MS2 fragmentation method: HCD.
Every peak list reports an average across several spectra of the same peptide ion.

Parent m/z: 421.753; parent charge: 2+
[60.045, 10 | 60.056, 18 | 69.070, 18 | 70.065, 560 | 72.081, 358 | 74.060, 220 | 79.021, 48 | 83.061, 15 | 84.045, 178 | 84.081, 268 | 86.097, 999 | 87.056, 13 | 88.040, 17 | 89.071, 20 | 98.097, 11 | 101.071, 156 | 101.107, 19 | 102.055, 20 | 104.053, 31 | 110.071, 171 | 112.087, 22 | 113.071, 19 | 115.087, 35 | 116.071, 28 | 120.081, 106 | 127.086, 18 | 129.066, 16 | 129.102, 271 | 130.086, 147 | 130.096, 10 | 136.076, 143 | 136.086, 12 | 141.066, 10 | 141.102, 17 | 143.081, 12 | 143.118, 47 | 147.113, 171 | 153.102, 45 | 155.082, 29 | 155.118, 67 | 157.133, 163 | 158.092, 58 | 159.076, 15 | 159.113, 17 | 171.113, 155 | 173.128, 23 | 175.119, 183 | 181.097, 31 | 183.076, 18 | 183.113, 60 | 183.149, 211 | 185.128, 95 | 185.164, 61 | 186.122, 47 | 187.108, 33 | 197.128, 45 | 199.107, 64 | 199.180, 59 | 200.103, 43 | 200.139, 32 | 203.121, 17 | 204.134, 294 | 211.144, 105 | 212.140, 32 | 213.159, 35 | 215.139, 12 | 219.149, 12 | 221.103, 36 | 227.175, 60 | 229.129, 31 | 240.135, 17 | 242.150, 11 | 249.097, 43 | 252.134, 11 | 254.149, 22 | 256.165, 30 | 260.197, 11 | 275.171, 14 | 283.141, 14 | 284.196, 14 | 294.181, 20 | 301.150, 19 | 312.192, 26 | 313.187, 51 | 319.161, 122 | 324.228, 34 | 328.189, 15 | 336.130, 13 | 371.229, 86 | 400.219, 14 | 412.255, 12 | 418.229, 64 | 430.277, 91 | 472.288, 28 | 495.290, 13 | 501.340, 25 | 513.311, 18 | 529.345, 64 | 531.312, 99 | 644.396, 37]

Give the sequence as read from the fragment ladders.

The precursor is at m/z 421.753, its charge is 2+, and its neutral mass is 841.491 Da.

Starting from water plus a proton (19.018), the y series reads from the C-terminus:
y1 147.113: +128.095 = K
y2 204.134: +57.021 = G
y3 319.161: +115.027 = D
y4 418.229: +99.068 = V
y5 531.312: +113.083 = L/I
y6 644.396: +113.084 = L/I
From the final y ion to the whole peptide (MH+): 198.10 = maybe P + T; order not shown

Beginning at a proton (1.007), read the b ions from the N-terminus:
b2 199.107: +198.100 = maybe P + T; order not shown
b3 312.192: +113.085 = L/I

Sequence with mass gaps: [gap 198.100]LLVDGK. Any L could be I.

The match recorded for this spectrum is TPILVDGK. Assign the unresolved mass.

Gap 198.100 -> TP (198.100)
The whole peptide comes to 841.491 Da, against 841.491 measured.

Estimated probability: 99%
Fragment matches: 70.07 = Imm-P, 72.08 = Imm-V, 74.06 = a1, 84.08 = Imm-K-NH3, 86.10 = Imm-L/I, 88.04 = Imm-D, 101.11 = Imm-K, 129.10 = y1-H2O, 130.09 = y1-NH3, 147.11 = y1, 171.11 = a2, 181.10 = b2-H2O, 183.15 = internal-PI-CO, 185.16 = internal-LV-CO, 186.12 = y2-H2O, 187.11 = y2-NH3, 199.11 = b2, 199.18 = internal-IL-CO, 204.13 = y2, 211.14 = internal-PI, 213.16 = internal-LV, 227.18 = internal-IL, 284.20 = a3, 294.18 = b3-H2O, 301.15 = y3-H2O, 312.19 = b3, 319.16 = y3, 324.23 = internal-PIL, 328.19 = internal-LVD, 371.23 = y7 2+, 400.22 = y4-H2O, 418.23 = y4, 531.31 = y5, 644.40 = y6